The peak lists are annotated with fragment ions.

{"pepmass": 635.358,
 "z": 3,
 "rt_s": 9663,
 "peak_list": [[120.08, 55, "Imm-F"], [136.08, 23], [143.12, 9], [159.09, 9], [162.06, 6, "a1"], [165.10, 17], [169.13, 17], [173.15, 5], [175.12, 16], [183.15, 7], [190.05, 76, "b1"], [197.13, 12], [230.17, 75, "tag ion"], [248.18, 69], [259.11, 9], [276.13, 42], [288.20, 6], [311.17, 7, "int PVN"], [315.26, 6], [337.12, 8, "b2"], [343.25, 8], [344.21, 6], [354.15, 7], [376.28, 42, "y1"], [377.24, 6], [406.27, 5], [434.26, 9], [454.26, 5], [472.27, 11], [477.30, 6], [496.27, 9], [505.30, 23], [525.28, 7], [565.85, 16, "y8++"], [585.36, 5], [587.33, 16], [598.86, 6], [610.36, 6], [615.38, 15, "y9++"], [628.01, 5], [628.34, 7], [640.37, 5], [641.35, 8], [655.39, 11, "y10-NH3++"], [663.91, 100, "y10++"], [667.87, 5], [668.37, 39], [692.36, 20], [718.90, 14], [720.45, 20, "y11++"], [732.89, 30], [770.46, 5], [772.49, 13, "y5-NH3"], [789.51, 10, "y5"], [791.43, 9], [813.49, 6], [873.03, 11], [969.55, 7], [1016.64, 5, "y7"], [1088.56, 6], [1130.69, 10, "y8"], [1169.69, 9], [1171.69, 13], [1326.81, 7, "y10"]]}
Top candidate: [Acetyl]-M[Oxidation]FQLPVNNLGSLRK[TMT6plex] [confident, 99%]
Modifications: acetylation on the N-terminus, oxidation on M1 and a TMT 6/10/11-plex tag on K14
Backbone bonds with an ion: 9 of 13
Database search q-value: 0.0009
Protein: Activity-dependent neuroprotector homeobox protein (ADNP, Q9H2P0)
Species: Homo sapiens
Order not shown by the fragments: N8-L9, G10-R13

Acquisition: The sample comes from Homo sapiens. Experimental condition: material: lung tissue; clinical group: never-smoker lung adenocarcinoma without EGFR or ALK alteration; extract: tryptic peptides, high-pH reversed-phase fraction, global proteome; fraction: 11. The proteins were cleaved with trypsin. These are HCD spectra acquired on Q Exactive.